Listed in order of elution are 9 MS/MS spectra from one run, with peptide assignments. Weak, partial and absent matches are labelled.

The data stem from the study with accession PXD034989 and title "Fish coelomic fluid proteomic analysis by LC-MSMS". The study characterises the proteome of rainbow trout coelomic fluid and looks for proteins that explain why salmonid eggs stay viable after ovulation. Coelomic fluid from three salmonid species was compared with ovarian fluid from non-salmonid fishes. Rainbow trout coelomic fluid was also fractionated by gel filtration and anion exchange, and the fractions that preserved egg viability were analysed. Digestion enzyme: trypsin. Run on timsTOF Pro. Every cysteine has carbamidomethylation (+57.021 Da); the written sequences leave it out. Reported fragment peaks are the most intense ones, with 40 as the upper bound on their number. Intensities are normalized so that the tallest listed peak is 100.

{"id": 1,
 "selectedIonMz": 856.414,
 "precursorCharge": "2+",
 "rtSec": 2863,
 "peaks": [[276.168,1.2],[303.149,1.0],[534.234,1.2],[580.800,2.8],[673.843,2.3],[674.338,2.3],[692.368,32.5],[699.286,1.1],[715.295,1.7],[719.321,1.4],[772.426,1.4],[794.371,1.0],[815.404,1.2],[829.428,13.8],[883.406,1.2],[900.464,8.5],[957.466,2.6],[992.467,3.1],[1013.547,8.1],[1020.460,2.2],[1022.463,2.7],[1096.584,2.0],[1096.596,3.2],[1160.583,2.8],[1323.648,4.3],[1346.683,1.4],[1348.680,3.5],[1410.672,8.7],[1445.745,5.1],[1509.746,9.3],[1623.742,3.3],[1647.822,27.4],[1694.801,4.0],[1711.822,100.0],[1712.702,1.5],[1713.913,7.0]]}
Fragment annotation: 276.168 -> y2 +TR, 692.368 -> y6, 829.428 -> y7 +H, 900.464 -> y8 +A, 1013.547 -> y9 +L, 1160.583 -> y10 +M(+15.99), 580.800 -> y10^2, 1323.648 -> y11 +Y, 1410.672 -> y12 +S, 1509.746 -> y13 +V, 699.286 -> b6, 883.406 -> b8 +LA, 1020.460 -> b9 +H, 1096.584 -> y10-CH4SO, 1346.683 -> y12-CH4SO, 1445.745 -> y13-CH4SO, 534.234 -> b5-H2O, 992.467 -> a9, 1711.822 -> precursor
Matches:
- MAVSYM(+15.99)LAHPYGVTR (0.99)
Protein: Alpha-amylase (amy2a, A0A8C9YQW6)
Precursor neutral mass: 1710.813 Da

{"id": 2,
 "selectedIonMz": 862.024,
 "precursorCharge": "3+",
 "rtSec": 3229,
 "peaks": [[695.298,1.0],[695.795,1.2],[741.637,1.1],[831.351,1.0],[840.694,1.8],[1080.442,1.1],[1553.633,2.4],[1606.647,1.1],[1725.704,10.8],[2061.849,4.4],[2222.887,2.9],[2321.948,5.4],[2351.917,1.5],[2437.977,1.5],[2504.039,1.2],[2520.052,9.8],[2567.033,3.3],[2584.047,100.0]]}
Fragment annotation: 831.351 -> y7, 1553.633 -> y13, 2222.887 -> y18, 741.637 -> y18^3, 2321.948 -> y19 +V, 695.298 -> b11^2, 1606.647 -> b13 +GC, 2437.977 -> b20, 840.694 -> precursor-CH4SO^3, 2584.047 -> precursor, 695.795 -> b11^2 isotope
Matches:
- FDVCHEDKPNFGCFSM(+15.99)EAYSK (0.90)
Precursor neutral mass: 2583.050 Da

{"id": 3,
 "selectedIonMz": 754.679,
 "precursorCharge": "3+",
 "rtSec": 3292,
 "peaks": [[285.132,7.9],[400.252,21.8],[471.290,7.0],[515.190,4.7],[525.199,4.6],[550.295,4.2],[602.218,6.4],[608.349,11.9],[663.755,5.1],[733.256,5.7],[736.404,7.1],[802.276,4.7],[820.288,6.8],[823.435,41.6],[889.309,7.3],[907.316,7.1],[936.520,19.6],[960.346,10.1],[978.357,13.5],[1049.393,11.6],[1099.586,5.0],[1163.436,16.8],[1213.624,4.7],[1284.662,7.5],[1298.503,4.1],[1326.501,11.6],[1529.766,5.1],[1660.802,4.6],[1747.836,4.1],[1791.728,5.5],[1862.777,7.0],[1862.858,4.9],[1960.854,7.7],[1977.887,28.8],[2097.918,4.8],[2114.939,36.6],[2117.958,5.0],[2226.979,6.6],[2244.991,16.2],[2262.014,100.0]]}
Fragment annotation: 400.252 -> y4, 471.290 -> y5 +A, 608.349 -> y6 +H, 736.404 -> y7 +Q, 823.435 -> y8 +S, 936.520 -> y9 +I, 1099.586 -> y10 +Y, 550.295 -> y10^2, 1213.624 -> y11 +N, 1284.662 -> y12 +A, 1529.766 -> y15 +SSA, 1660.802 -> y16 +M, 1747.836 -> y17 +S, 1862.858 -> y18 +D, 1977.887 -> y19 +D, 2114.939 -> y20 +H, 285.132 -> b2 +FH, 515.190 -> b4 +DD, 602.218 -> b5 +S, 733.256 -> b6 +M, 820.288 -> b7 +S, 907.316 -> b8 +S, 978.357 -> b9 +A, 1049.393 -> b10 +A, 525.199 -> b10^2, 1163.436 -> b11 +N, 1326.501 -> b12 +Y, 663.755 -> b12^2, 1791.728 -> b16, 1862.777 -> b17 +A, 1960.854 -> y19-NH3, 802.276 -> b7-H2O, 889.309 -> b8-H2O, 960.346 -> b9-H2O, 1298.503 -> a12, 2262.014 -> precursor
Matches:
- FHDDSMSSAANYISQHAPGVK (0.99)
Protein: Complement component 5 (c5, A0A8C9XJE4)
Precursor neutral mass: 2261.015 Da

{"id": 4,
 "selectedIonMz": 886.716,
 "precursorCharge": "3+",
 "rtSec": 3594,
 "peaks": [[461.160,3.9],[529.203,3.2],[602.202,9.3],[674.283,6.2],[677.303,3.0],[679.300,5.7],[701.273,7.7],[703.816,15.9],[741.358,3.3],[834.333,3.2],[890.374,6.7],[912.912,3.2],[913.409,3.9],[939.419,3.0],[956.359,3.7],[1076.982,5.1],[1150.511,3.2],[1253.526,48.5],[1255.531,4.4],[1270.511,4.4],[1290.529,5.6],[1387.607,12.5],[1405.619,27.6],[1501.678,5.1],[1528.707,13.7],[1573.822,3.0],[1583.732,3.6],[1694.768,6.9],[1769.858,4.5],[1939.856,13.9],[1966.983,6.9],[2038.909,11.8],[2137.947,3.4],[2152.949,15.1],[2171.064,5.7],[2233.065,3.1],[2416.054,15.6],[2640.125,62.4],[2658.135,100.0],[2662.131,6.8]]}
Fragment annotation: 956.359 -> y7, 529.203 -> y8^2 +T, 1253.526 -> y10 +PV, 912.912 -> y15^2, 1939.856 -> y16 +D, 2038.909 -> y17 +V, 2152.949 -> y18 +N, 1076.982 -> y18^2, 1150.511 -> y19^2 +F, 834.333 -> b7, 1405.619 -> b12, 1387.607 -> b12-H2O, 1583.732 -> b14-H2O, 2658.135 -> precursor, 913.409 -> y15^2 isotope
Matches:
- QDDFNVDENTKVPVTM(+15.99)MNMEER (0.50)
- QDDFNVDENTKVPVTMM(+15.99)NMEER (0.25)
- QDDFNVDENTKVPVTMMNM(+15.99)EER (0.10)
The peaks do not settle the modification site.
Protein: Thyroxine-binding globulin (LOC116062600, A0A8D0A8G9)
Precursor neutral mass: 2657.126 Da

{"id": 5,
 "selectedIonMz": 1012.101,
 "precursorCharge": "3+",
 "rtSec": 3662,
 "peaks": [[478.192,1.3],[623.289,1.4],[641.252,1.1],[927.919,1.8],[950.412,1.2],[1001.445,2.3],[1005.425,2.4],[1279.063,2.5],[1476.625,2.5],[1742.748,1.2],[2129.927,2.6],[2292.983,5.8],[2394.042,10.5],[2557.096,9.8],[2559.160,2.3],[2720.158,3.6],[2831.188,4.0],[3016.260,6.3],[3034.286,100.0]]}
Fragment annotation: 2129.927 -> y17, 2292.983 -> y18 +Y, 2394.042 -> y19 +T, 2557.096 -> y20 +Y, 1279.063 -> y20^2, 2720.158 -> y21 +Y, 478.192 -> b4, 641.252 -> b5 +Y, 1005.425 -> b16^2, 2831.188 -> y22-NH3, 3034.286 -> precursor
Matches:
- ADQYYTYEFLHQPSHEECITMSER (0.90)
Protein: Vitronectin a (vtna, A0A8C9YRG2)
Precursor neutral mass: 3033.281 Da

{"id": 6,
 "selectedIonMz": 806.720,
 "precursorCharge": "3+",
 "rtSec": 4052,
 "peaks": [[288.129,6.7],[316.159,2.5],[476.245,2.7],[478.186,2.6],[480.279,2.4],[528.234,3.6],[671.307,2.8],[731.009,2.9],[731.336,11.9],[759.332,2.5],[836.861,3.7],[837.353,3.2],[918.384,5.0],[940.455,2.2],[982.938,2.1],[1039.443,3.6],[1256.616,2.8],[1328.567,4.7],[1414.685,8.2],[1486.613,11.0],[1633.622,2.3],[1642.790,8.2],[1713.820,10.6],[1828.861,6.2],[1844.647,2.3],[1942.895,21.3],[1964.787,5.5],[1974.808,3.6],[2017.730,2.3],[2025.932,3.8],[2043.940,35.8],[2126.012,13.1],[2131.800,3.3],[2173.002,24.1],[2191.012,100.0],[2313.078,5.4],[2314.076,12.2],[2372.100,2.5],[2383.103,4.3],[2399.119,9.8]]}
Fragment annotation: 480.279 -> y4, 1256.616 -> y11, 1414.685 -> y13 +SA, 1642.790 -> y15 +DL, 1713.820 -> y16 +A, 1828.861 -> y17 +D, 1942.895 -> y18 +N, 2043.940 -> y19 +T, 2191.012 -> y20 +F, 731.009 -> y20^3, 476.245 -> b4, 2025.932 -> y19-H2O, 2173.002 -> y20-H2O, 759.332 -> b7-NH3
Matches:
- NIFTNDADLSAM(+15.99)TDGKDLYIGK (0.90)
Protein: Serpin peptidase inhibitor, clade I (neuroserpin), member 1 (serpini1, A0A8D0A2S8)
Precursor neutral mass: 2417.138 Da

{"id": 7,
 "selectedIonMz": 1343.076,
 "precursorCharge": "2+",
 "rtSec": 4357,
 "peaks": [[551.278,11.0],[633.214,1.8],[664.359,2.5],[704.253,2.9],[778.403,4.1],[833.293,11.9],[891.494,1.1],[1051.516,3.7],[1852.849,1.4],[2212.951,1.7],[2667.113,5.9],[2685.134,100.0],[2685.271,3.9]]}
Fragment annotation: 551.278 -> y5, 664.359 -> y6 +L, 778.403 -> y7 +N, 891.494 -> y8 +I, 1051.516 -> y9 +C, 1852.849 -> y16, 2212.951 -> y19 +CAE, 633.214 -> b5, 704.253 -> b6 +A, 833.293 -> b7 +E, 2685.134 -> precursor
Matches:
- DIDECAEPDTCSQICINLPGSYK (0.90)
Protein: Low-density lipoprotein receptor-like (ldlrb, A0A8D0DDB6)
Precursor neutral mass: 2684.137 Da

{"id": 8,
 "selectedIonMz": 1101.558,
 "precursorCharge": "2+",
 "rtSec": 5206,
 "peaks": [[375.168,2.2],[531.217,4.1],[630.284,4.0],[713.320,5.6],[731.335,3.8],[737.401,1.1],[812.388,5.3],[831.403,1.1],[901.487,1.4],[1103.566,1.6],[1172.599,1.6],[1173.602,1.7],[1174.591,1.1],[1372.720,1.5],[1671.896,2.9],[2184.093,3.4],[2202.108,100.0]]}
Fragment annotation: 1172.599 -> y10, 1372.720 -> y12 +SI, 1671.896 -> y15 +VTV, 531.217 -> b5, 630.284 -> b6 +V, 731.335 -> b7 +T, 713.320 -> b7-H2O, 812.388 -> b8-H2O, 2202.108 -> precursor, 1173.602 -> y10 isotope
Matches:
- (-17.03)-QGAYQVTVSIGLDQIQHSFK (0.90)
Precursor neutral mass: 2201.101 Da

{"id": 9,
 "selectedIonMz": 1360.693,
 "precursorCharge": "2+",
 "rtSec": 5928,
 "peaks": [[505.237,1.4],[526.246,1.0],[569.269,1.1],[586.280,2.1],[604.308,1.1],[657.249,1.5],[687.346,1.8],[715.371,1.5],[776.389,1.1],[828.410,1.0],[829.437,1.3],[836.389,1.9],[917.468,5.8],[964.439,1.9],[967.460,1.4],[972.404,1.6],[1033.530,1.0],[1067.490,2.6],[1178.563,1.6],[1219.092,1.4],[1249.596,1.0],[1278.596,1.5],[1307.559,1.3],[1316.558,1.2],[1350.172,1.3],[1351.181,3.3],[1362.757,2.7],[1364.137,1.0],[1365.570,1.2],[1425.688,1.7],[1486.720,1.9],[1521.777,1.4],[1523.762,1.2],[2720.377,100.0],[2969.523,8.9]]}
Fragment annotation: 505.237 -> y5, 836.389 -> y8 +LAM(+15.99), 964.439 -> y9 +Q, 1178.563 -> y11 +LT, 1249.596 -> y12 +A, 586.280 -> b6, 917.468 -> b9 +FLA, 828.410 -> b8-H2O, 2720.377 -> precursor
Matches:
- EAATNVFLAPVSVTAALTQLAM(+15.99)GGSER (0.90)
Protein: Serpin domain-containing protein (serpinf1, A0A8D0DE02)
Precursor neutral mass: 2719.371 Da